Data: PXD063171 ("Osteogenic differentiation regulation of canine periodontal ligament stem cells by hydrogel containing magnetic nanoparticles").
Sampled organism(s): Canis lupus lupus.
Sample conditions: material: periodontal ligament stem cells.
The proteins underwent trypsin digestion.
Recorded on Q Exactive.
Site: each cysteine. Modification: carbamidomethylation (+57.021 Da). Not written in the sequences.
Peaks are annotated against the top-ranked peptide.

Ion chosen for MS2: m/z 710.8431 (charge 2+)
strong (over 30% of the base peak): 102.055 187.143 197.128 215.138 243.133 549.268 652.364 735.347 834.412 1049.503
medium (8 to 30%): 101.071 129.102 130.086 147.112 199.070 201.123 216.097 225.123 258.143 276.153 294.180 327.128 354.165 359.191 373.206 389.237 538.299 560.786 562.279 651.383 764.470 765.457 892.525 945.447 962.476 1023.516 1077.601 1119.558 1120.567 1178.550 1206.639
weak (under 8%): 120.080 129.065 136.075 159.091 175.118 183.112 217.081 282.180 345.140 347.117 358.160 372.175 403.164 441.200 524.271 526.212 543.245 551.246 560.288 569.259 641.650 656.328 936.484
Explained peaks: 101.07 -> imm(Q), 102.06 -> a1, 129.10 -> y1-H2O, 130.09 -> y1-NH3, 147.11 -> y1, 159.09 -> imm(W), 199.07 -> internal-ES-H2O, 215.14 -> a2, 216.10 -> internal-SQ, 217.08 -> internal-ES, 225.12 -> b2-H2O, 243.13 -> b2, 258.14 -> y2-H2O, 276.15 -> y2, 327.13 -> internal-ESQ-H2O, 345.14 -> internal-ESQ, 347.12 -> internal-WC, 354.17 -> b3-H2O, 372.18 -> b3, 389.24 -> y3, 403.16 -> internal-CLE, 441.20 -> b4-H2O, 549.27 -> y4, 569.26 -> b5-H2O, 735.35 -> y5, 834.41 -> y6, 945.45 -> y7-NH3, 962.48 -> y7, 1049.50 -> y8, 1178.55 -> y9
Best hit: ELESQVWCLEK
Confidence in the match: 99%
Mods: only the fixed ones; Theoretical neutral mass: 1419.6704 Da; Precursor error: +0.9 ppm; Cleavages seen: 9 of 10; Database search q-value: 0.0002; From protein: Ribosome-binding protein 1 (RRBP1, Q28298); Location: 1120-1130; Taxon: Canis lupus; Precursor neutral mass: 1419.672 Da